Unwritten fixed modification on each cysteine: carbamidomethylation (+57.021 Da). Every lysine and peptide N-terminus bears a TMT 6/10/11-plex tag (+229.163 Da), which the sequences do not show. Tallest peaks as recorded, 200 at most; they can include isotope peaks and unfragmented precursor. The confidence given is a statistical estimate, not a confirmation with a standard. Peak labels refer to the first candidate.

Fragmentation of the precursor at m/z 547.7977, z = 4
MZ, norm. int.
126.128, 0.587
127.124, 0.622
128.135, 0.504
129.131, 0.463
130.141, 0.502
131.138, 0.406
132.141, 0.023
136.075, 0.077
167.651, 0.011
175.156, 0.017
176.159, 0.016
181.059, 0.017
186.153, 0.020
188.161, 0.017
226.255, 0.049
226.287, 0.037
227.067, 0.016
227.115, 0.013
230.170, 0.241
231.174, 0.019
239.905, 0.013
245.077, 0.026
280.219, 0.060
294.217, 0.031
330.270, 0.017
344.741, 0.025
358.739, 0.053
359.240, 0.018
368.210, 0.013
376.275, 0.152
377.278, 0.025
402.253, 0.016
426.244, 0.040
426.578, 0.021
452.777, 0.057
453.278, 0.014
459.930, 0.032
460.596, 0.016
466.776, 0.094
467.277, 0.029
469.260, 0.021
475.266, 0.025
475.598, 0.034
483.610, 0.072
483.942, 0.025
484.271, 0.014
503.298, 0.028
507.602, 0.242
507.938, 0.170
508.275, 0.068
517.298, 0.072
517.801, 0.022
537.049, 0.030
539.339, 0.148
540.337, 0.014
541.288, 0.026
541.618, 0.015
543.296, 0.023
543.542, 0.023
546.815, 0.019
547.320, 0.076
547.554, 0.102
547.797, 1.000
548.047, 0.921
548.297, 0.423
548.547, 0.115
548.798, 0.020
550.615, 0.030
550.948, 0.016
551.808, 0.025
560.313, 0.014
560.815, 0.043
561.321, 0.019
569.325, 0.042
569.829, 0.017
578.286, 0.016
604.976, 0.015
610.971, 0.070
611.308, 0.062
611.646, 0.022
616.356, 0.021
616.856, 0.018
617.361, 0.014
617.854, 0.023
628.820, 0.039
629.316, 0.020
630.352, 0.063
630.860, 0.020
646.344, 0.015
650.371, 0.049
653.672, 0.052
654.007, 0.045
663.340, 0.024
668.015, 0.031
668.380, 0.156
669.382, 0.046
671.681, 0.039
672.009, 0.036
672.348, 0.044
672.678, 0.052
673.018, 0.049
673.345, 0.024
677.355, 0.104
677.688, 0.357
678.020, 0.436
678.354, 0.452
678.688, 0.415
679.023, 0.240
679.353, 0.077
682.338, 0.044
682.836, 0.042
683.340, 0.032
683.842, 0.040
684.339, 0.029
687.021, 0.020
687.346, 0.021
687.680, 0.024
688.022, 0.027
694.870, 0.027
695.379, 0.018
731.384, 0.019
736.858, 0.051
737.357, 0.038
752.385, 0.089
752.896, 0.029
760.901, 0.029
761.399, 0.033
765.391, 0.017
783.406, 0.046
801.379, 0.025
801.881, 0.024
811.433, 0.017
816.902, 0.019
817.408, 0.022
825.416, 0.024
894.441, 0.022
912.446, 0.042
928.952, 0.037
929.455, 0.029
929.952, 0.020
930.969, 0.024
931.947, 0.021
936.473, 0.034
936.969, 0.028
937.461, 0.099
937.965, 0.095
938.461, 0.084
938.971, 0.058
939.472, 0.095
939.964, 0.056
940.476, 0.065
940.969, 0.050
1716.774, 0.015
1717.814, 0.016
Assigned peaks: 376.28 y1 +K, 539.34 y2 +Y, 668.38 y3 +E, 783.41 y4 +D, 912.45 y5 +E, 628.82 y8²⁺ +TSR, 736.86 y10²⁺ +SE, 801.38 y11²⁺ +E, 294.22 b1²⁺ +K, 358.74 b2²⁺ +E, 402.25 b3²⁺ +S, 466.78 b4²⁺ +E, 517.30 b5²⁺ +T, 560.82 b6²⁺ +S, 426.24 b7³⁺ +R, 469.26 b8³⁺ +E, 760.90 b9²⁺ +D, 507.60 b9³⁺, 825.42 b10²⁺ +E, 550.62 b10³⁺, 604.98 b11³⁺ +Y, 650.37 y3-H2O, 765.39 y4-H2O, 894.44 y5-H2O, 551.81 b6-H2O²⁺, 630.35 b7-NH3²⁺, 694.87 b8-NH3²⁺, 752.39 b9-NH3²⁺, 816.90 b10-NH3²⁺, 543.30 precursor-H2O⁴⁺, 543.54 precursor-NH3⁴⁺, 547.80 precursor⁴⁺, 227.07 internal-ED-H2O, 245.08 internal-ED, 136.08 imm(Y), 230.17 intact tag, 126.13 reporter, 127.12 reporter, 128.14 reporter, 129.13 reporter, 130.14 reporter, 131.14 reporter, 132.14 reporter isotope, 231.17 intact tag isotope, 359.24 b2²⁺ isotope, 377.28 y1 isotope, 426.58 b7³⁺ isotope, 467.28 b4²⁺ isotope, 507.94 b9³⁺ isotope, 508.28 b9³⁺ 2nd isotope, 517.80 b5²⁺ isotope, 548.05 precursor⁴⁺ isotope, 548.30 precursor⁴⁺ 2nd isotope, 548.55 precursor⁴⁺ 3rd isotope, 550.95 b10³⁺ isotope, 561.32 b6²⁺ isotope, 629.32 y8²⁺ isotope, 630.86 b7-NH3²⁺ isotope, 669.38 y3 isotope, 737.36 y10²⁺ isotope, 761.40 b9²⁺ isotope, 801.88 y11²⁺ isotope, 817.41 b10-NH3²⁺ isotope
Best hit: KESETSREDEYK (confidence 0.99)
Mods: only the fixed ones
Molecular formula: C85[13C]12H157N20[15N]3O33
Bonds covered: 11 of 11

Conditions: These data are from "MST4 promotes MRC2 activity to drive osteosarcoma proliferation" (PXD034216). Organism of origin: Homo sapiens. Conditions of this sample: strain: SaOS-2; material: osteosarcoma cells; tmt mix: MST4 overexpression and empty vector control, three replicates each. The proteins had been digested by trypsin. Measured on Orbitrap Fusion (HCD).